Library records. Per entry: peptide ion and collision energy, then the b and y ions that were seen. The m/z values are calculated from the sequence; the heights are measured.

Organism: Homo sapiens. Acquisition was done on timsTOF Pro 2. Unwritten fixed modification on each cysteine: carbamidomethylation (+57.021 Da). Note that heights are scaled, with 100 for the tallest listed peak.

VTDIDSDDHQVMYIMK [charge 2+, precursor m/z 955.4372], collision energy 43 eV
	278.1533:8 y2
	316.1503:92 b3
	912.4681:75 y7
	998.4061:100 b9
	1519.6370:29 b13

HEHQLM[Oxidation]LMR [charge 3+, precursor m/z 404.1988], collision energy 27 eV
	267.1088:49 b2
	306.1594:100 y2
	404.1677:97 b3
	419.2435:84 y3
	532.2263:73 b4
	566.2789:86 y4
	679.3630:50 y5
	807.4216:84 y6

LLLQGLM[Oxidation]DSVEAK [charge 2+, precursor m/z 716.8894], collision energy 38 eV
	468.3181:50 b4
	533.2930:39 y5
	638.4236:35 b6
	795.3553:5 y7
	965.4608:100 y9
	1093.5194:19 y10

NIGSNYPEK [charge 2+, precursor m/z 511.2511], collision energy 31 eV
	228.1343:77 b2
	276.1554:14 y2
	373.2082:100 y3
	536.2715:34 y4
	650.3144:61 y5
	737.3464:28 y6
	746.3468:75 b7
	794.3679:79 y7
	907.4520:40 y8

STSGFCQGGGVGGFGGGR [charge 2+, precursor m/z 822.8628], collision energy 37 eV
	289.1619:100 y3
	333.1405:65 b4
	480.2089:84 b5
	493.2518:44 y5
	550.2732:39 y6
	607.2947:95 y7
	640.2396:67 b6
	706.3631:72 y8
	763.3846:72 y9
	768.2981:65 b7
	820.4060:86 y10
	825.3196:62 b8
	877.4275:95 y11
	939.3625:58 b10
	1005.4861:77 y12
	1038.4309:38 b11
	1095.4524:52 b12
	1165.5167:62 y13

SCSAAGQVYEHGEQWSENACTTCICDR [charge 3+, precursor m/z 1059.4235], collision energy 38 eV
	450.1765:79 y3
	477.1762:79 b5
	563.2606:63 y4
	662.2562:62 b7
	723.2913:27 y5
	752.8097:90 b14 2+
	761.3246:65 b8
	824.3389:6 y6
	836.8293:83 y13 2+
	845.8494:57 b15 2+
	900.8585:100 y14 2+
	925.3866:62 y7
	953.8867:79 b17 2+
	993.8906:72 y16 2+
	1053.4305:63 b10
	1085.4172:58 y8
	1208.4730:73 y19 2+

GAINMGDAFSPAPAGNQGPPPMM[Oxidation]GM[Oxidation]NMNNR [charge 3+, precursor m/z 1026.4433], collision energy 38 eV
	403.2048:81 y3
	487.2333:65 b5
	534.2453:59 y4
	544.2548:51 b6
	659.2817:41 b7
	711.2933:100 y12 2+
	730.3188:80 b8
	739.8040:66 y13 2+
	795.3236:67 y6
	803.8333:46 y14 2+
	852.3451:22 y7
	860.8547:9 y15 2+
	877.3873:89 b9
	964.4193:32 b10
	973.4104:76 y18 2+
	1057.4553:56 y20 2+
	1100.9714:53 y21 2+
	1132.5092:36 b12
	1174.5056:46 y22 2+
	1227.4738:18 y10
	1361.5686:38 y26 2+

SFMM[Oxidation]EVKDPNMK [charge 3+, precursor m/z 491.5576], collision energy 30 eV
	278.1533:44 y2
	392.1962:74 y3
	416.2233:59 y7 2+
	480.7446:56 y8 2+
	489.2490:100 y4
	492.7119:69 b8 2+
	513.1836:32 b4
	604.2759:69 y5
	619.7825:61 y10 2+
	642.2262:27 b5
	693.3167:44 y11 2+
	732.3709:41 y6
	831.4393:30 y7
	869.3896:47 b7
	960.4819:31 y8

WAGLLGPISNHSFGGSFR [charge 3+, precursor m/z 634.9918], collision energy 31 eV
	428.2292:46 b4
	653.3204:43 y12 2+
	681.8311:59 y13 2+
	738.3731:78 y14 2+
	794.9152:59 y15 2+
	823.4259:100 y16 2+

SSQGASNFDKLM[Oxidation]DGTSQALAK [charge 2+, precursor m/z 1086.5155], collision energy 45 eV
	402.2711:100 y4
	775.4308:22 y8
	779.3318:60 b8
	1037.4932:19 y10
	1393.6992:19 y13
	1397.6002:35 b13

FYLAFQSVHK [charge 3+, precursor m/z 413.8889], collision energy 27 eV
	284.1717:59 y2
	311.1390:31 b2
	383.2401:28 y3
	408.7218:38 y7 2+
	424.2231:14 b3
	465.2638:38 y8 2+
	470.2722:100 y4
	495.2602:17 b4
	598.3307:61 y5
	642.3286:23 b5
	745.3992:68 y6
	816.4363:56 y7
	929.5203:15 y8

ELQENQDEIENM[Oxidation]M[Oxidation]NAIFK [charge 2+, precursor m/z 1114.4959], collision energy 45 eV
	739.3807:49 y6
	742.3366:57 b6
	1000.4590:100 y8
	1228.5328:85 b10
	1371.6283:67 y11